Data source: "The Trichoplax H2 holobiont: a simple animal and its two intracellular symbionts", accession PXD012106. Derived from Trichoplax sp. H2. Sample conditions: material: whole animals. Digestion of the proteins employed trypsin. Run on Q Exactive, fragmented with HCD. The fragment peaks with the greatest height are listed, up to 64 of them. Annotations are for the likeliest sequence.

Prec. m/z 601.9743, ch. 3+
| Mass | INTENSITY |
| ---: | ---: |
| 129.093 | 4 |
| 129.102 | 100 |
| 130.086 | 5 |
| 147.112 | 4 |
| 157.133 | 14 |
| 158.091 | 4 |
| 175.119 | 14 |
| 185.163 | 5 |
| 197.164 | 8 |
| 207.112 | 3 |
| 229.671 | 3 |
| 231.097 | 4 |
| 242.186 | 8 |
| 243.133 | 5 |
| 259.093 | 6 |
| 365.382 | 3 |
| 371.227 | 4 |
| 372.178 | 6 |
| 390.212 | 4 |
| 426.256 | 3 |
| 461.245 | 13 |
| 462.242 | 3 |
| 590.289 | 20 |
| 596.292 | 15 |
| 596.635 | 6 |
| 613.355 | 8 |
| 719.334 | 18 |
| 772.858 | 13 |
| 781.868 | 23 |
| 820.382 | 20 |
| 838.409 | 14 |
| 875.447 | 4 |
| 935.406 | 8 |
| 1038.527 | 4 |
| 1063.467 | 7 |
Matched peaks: y1 +R at 175.119 | y3 +NT at 390.212 | y4 +A at 461.245 | y5 +E at 590.289 | y6 +E at 719.334 | y7 +T at 820.382 | y8 +D at 935.406 | y9 +Q at 1063.467 | y13 2+ at 781.868 | y14 2+ +L at 838.409 | b2 +KL at 242.186 | b3 +E at 371.227 | b5 +EL at 613.355 | y1-NH3 at 158.091 | y13-H2O 2+ at 772.858 | b7-H2O 2+ at 426.256 | int(TE) at 231.097 | int(LE) at 243.133 | int(EE) at 259.093 | int(LEE) at 372.178
ID: KLEELKQDTEEANTR
Confidence in the match: 99%
Theoretical neutral mass: 1802.9010 Da | Error: +0.0 ppm | Cleavages seen: 12 of 14 | From protein: Tropomyosin (TRIADDRAFT_51860, B3RL32) | Protein positions: 10-24 | Observed mass: 1802.901 Da | Residues whose order the peaks leave open: E4-L5, N13-T14